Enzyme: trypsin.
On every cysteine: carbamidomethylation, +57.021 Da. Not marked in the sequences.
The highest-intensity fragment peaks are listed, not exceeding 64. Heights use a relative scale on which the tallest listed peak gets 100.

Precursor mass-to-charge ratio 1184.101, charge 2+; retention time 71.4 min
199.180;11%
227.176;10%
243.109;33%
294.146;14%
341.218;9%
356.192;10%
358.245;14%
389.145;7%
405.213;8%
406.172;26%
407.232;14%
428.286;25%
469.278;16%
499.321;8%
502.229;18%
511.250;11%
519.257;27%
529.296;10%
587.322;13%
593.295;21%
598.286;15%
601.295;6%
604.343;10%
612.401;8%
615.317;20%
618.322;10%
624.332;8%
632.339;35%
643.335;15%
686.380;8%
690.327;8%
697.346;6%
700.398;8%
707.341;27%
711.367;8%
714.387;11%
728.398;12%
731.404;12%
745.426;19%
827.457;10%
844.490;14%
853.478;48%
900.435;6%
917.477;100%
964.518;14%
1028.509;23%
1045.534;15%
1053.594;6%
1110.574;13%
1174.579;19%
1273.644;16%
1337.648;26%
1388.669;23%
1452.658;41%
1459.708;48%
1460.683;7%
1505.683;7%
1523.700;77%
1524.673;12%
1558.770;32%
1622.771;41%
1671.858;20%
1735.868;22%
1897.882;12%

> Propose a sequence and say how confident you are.
LLNQYLVADYEQPINGEIM[Oxidation]K
Confidence: 99%
Runners-up: none found

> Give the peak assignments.
294.146 -> y2, 407.232 -> y3, 593.295 -> y5, 707.341 -> y6, 917.477 -> y8, 1045.534 -> y9, 1174.579 -> y10, 1337.648 -> y11, 1452.658 -> y12, 1523.700 -> y13, 1622.771 -> y14, 1735.868 -> y15, 227.176 -> b2, 341.218 -> b3, 469.278 -> b4, 632.339 -> b5, 745.426 -> b6, 844.490 -> b7, 519.257 -> y4-NH3, 529.296 -> y5-CH4SO, 853.478 -> y8-CH4SO, 900.435 -> y8-NH3, 1028.509 -> y9-NH3, 1110.574 -> y10-CH4SO, 1273.644 -> y11-CH4SO, 1388.669 -> y12-CH4SO, 1459.708 -> y13-CH4SO, 1505.683 -> y13-H2O, 1558.770 -> y14-CH4SO, 1671.858 -> y15-CH4SO, 615.317 -> b5-NH3, 728.398 -> b6-NH3, 827.457 -> b7-NH3, 199.180 -> a2, 604.343 -> a5, 243.109 -> int NQ, 356.192 -> int LNQ, 405.213 -> int QYL, 406.172 -> int NQY, 511.250 -> int PINGE, 624.332 -> int PINGEI

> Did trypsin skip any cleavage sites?
There are none.

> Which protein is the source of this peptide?
Uncharacterized protein (SMACR_04508, A0A8S8ZUT6), residues 1471 to 1490.